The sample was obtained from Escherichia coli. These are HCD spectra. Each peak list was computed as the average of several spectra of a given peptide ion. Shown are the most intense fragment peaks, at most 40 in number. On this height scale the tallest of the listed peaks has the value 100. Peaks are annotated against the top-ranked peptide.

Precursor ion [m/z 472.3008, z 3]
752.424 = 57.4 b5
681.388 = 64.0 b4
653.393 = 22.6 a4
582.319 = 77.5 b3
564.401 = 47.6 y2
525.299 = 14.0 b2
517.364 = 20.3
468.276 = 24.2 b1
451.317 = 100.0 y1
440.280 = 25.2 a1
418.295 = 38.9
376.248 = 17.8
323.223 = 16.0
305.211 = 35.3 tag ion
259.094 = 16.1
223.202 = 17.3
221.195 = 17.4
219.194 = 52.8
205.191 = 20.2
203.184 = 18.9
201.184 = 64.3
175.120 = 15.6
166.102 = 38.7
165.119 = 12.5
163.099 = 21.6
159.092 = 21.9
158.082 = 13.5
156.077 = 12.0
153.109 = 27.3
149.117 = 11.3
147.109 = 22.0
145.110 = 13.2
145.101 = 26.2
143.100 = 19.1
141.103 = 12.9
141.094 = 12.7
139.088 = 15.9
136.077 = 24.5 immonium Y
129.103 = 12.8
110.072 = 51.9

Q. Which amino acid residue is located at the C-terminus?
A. Lysine (K)

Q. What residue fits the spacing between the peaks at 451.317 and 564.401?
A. Subtraction gives 113.084, which matches the residue mass of leucine or isoleucine (L/I) (113.084).

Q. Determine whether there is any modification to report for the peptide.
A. Yes, list an iTRAQ 8-plex tag on the N-terminus and an iTRAQ 8-plex tag on K8.

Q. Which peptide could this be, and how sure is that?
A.
1. [+304.2054]-YGGVAVLK[+304.2054] [99%]

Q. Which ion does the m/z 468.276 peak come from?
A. At m/z 468.276: b1, corresponding to the first residue (Y), charge 1+.

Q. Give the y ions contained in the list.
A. y1 and y2.